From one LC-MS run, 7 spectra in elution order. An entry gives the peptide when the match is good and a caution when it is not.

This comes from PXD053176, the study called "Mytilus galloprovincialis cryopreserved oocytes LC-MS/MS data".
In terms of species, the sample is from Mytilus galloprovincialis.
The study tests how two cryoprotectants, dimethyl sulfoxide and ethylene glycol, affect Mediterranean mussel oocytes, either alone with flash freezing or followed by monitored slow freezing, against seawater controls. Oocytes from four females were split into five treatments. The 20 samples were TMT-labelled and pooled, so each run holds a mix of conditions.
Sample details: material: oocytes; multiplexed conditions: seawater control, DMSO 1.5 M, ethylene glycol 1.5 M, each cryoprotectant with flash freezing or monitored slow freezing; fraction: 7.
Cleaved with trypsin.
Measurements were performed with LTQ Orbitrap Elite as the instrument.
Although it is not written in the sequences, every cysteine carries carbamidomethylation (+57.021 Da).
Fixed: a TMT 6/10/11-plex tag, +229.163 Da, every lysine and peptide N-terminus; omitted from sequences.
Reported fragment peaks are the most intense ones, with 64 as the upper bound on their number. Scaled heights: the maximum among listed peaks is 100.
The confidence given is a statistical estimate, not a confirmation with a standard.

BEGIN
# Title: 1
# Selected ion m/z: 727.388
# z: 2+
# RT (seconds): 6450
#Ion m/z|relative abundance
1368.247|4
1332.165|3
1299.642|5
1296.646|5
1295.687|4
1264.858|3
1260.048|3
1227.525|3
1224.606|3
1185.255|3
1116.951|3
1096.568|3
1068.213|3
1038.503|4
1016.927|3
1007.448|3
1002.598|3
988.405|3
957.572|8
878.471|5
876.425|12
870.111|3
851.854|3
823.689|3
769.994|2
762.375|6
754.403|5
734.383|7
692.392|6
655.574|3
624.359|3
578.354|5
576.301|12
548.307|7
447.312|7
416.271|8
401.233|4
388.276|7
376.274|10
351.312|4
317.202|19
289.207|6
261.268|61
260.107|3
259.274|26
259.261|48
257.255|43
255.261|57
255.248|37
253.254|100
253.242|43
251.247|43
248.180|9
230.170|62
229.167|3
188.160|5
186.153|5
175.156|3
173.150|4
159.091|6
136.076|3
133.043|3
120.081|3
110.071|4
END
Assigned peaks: y1 +K at 376.274, y2 +A at 447.312, y3 +M at 578.354, y4 +N at 692.392, y5 +W at 878.471, y6 +C at 1038.503, b1 +S at 317.202, b2 +V at 416.271, b3 +C at 576.301, b4 +W at 762.375, b5 +N at 876.425, b6 +M at 1007.448, a1 at 289.207, a2 at 388.276, a3 at 548.307, a4 at 734.383, C(cam) immonium at 133.043, W immonium at 159.091, cleaved tag at 230.170
Best match: SVCWNMAK, secure, 99%
Protein: Nuclear pore complex protein (MGAL_10B047593, A0A8B6EHD1)
Protein's organism: Mytilus galloprovincialis

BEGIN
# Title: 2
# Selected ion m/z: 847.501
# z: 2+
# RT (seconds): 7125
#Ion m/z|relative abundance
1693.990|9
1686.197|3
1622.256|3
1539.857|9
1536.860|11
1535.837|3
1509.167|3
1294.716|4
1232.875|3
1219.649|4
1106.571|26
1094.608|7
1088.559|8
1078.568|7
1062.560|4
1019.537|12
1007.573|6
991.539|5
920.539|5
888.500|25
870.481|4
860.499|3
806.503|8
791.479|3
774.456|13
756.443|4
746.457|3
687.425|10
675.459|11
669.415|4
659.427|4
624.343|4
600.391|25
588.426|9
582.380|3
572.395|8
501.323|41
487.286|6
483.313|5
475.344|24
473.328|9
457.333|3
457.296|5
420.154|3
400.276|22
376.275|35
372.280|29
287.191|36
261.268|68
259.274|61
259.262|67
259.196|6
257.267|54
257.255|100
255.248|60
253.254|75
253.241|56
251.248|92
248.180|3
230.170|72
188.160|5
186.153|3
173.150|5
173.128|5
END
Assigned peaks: y1 +K at 376.275, y2 +V at 475.344, y3 +I at 588.426, y4 +S at 675.459, y5 +M at 806.503, y6 +N at 920.539, y7 +S at 1007.573, y8 +S at 1094.608, y10 +TV at 1294.716, b1 +G at 287.191, b2 +I at 400.276, b3 +T at 501.323, b4 +V at 600.391, b5 +S at 687.425, b6 +S at 774.456, b7 +N at 888.500, b8 +M at 1019.537, b9 +S at 1106.571, b10 +I at 1219.649, y2-H2O at 457.333, b3-H2O at 483.313, b4-H2O at 582.380, b5-H2O at 669.415, b6-H2O at 756.443, b7-H2O at 870.481, b9-H2O at 1088.559, a1 at 259.196, a2 at 372.280, a3 at 473.328, a4 at 572.395, a5 at 659.427, a6 at 746.457, a7 at 860.499, a8 at 991.539, a9 at 1078.568, parent at 1693.990, int. SSNM at 420.154, cleaved tag at 230.170
Best match: GITVSSNMSIVK, secure, 99%
Protein: Na(+)/H(+) exchange regulatory cofactor NHE-RF1 (MGAL_10B090183, A0A8B6EU84)
Protein's organism: Mytilus galloprovincialis

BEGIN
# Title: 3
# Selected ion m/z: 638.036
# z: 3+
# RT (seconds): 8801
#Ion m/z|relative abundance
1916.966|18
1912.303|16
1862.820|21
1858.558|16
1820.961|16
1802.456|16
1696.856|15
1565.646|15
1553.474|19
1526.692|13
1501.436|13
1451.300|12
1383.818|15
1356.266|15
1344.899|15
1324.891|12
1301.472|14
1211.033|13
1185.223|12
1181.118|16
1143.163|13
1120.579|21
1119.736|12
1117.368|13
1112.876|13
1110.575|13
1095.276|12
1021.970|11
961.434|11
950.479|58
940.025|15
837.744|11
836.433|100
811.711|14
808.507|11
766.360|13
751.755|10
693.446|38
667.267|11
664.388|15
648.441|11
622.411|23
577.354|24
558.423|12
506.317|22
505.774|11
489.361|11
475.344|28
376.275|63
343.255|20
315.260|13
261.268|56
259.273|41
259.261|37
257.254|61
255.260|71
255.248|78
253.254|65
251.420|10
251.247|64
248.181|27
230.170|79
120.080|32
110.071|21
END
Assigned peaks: y1 +K at 376.275, y2 +V at 475.344, y3 +F at 622.411, y4 +A at 693.446, b1 +L at 343.255, b2 +Y at 506.317, b3 +A at 577.354, b4 +S at 664.388, b6 +GD at 836.433, b7 +N at 950.479, b9 +LG at 1120.579, a1 at 315.260, F immonium at 120.080, cleaved tag at 230.170
Best match: LYASGDNLGVAFVK, secure, 99%

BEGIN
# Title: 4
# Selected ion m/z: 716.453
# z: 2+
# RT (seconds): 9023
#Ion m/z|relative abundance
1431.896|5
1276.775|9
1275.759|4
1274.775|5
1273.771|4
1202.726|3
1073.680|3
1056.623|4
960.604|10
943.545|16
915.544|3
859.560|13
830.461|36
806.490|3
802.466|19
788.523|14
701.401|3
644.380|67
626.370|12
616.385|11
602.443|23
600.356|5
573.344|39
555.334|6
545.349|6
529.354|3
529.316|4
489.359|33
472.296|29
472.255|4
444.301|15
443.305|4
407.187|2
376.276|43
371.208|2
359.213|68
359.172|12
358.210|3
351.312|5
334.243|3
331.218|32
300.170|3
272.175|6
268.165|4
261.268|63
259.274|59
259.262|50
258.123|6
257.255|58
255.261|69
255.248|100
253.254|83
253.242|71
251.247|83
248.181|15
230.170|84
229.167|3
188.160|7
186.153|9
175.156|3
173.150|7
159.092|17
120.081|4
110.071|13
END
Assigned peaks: y1 +K at 376.276, y2 +I at 489.359, y3 +I at 602.443, y4 +W at 788.523, y5 +A at 859.560, y6 +T at 960.604, b1 +E at 359.213, b2 +I at 472.296, b3 +T at 573.344, b4 +A at 644.380, b5 +W at 830.461, b6 +I at 943.545, b7 +I at 1056.623, b3-H2O at 555.334, b4-H2O at 626.370, a1 at 331.218, a2 at 444.301, a3 at 545.349, a4 at 616.385, a5 at 802.466, a6 at 915.544, parent at 1431.896, int. TAW at 359.172, int. AWI at 371.208, int. ITAW at 472.255, W immonium at 159.092, cleaved tag at 230.170
Best match: EITAWIIK, secure, 99%
Protein: V-type proton ATPase subunit a (MGAL_10B027985, A0A8B6DAR5)
Protein's organism: Mytilus galloprovincialis

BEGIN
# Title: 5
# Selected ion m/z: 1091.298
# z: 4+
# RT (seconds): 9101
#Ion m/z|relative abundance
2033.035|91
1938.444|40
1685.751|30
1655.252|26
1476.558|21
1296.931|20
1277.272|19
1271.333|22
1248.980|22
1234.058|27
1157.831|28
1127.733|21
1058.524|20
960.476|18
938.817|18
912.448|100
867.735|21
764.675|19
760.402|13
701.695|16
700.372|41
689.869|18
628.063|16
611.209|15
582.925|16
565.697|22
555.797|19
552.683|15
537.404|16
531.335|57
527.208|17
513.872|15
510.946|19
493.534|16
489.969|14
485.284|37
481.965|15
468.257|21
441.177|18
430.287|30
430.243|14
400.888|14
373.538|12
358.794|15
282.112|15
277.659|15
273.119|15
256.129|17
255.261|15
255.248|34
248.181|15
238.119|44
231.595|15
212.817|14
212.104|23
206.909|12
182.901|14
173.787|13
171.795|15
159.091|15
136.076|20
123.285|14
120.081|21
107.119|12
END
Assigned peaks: y4 at 485.284, y6 +SQ at 700.372, y8 +PD at 912.448, b2 +SL at 430.287, b3 +T at 531.335, b16++ at 960.476, b17 +I at 2033.035, y4-NH3 at 468.257, int. TPG-H2O at 238.119, int. TPG at 256.129, int. TGN at 273.119, Y immonium at 136.076, W immonium at 159.091
Best match: SLTPPGVEVHCVHGYGIPTPGTLVYTGNMWPDSQPNVR, uncertain, 60%

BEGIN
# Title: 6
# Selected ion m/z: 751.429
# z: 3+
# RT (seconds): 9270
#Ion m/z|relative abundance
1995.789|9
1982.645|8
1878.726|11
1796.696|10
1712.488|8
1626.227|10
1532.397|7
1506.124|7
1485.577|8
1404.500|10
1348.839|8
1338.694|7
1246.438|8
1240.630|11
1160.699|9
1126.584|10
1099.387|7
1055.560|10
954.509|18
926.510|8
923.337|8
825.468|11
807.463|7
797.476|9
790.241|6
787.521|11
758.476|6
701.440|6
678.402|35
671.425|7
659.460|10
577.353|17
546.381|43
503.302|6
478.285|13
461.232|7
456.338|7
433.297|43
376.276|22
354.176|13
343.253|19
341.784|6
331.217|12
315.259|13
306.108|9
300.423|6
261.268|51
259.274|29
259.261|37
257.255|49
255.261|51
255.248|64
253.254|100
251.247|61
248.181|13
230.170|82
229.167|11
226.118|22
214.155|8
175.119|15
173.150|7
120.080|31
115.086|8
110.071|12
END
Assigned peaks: y1 +K at 376.276, y2 +G at 433.297, y3 +I at 546.381, y4 +I at 659.460, y5 +Q at 787.521, b1 +T at 331.217, b2 +F at 478.285, b3 +V at 577.353, b4 +T at 678.402, b5 +F at 825.468, b6 +E at 954.509, b7 +T at 1055.560, b8 +A at 1126.584, b9 +N at 1240.630, b5-H2O at 807.463, a5 at 797.476, a6 at 926.510, int. PQQ at 354.176, F immonium at 120.080, cleaved tag at 230.170
Best match: TFVTFETANPQQIIGK, secure, 99%
Protein: Phospholipase A-2-activating protein (MGAL_10B036007, A0A8B6D2P0)
Protein's organism: Mytilus galloprovincialis

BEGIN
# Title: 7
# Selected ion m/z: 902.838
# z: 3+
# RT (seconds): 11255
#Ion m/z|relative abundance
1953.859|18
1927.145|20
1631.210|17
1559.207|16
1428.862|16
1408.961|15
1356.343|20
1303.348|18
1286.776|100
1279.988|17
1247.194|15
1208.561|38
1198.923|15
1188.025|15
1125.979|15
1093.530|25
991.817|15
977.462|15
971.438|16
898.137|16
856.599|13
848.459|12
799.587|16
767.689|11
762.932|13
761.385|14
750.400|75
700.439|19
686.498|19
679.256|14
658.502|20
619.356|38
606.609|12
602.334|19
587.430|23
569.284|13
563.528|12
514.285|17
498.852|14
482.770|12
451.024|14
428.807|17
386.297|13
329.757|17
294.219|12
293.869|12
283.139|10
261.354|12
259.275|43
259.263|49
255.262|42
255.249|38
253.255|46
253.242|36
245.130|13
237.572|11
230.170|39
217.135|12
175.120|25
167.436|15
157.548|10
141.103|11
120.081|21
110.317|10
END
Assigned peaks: y1 +R at 175.120, y5 at 619.356, y6 +M at 750.400, y9 +EVD at 1093.530, y10 +D at 1208.561, b1 +K at 587.430, b1++ at 294.219, b2 +V at 686.498, b3 +L at 799.587, b4 +G at 856.599, b4++ at 428.807, b8 at 1286.776, b9++ +L at 700.439, y5-NH3 at 602.334, a2 at 658.502, F immonium at 120.081, cleaved tag at 230.170
Best match: KVLGPAFDLVDEVDMPFSIR, secure, 99%